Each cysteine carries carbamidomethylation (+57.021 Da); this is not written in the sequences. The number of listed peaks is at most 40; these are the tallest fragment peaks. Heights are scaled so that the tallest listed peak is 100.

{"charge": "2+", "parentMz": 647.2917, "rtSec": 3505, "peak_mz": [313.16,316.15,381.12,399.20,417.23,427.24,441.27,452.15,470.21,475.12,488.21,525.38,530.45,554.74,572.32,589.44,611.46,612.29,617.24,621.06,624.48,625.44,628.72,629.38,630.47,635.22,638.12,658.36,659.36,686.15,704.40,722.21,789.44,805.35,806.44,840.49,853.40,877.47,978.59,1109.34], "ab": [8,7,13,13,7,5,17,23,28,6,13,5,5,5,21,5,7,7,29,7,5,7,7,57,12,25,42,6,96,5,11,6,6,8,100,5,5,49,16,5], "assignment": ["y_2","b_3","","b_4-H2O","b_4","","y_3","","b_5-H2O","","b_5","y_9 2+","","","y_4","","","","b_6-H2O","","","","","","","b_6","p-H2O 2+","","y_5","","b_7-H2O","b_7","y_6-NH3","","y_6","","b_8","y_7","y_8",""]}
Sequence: EDATAFSMQQR[Label:13C(6)15N(4)] 0.99
Monoisotopic mass: 1292.5695 Da
Share of listed intensity explained: 71%

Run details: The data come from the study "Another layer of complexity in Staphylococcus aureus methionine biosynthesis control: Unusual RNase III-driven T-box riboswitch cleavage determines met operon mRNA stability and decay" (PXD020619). Biological source: Staphylococcus aureus subsp. aureus str. Newman. Digestion of the proteins employed trypsin. MS2 fragmentation method: CID. Fragment masses are of low resolution, good to about 0.5 m/z.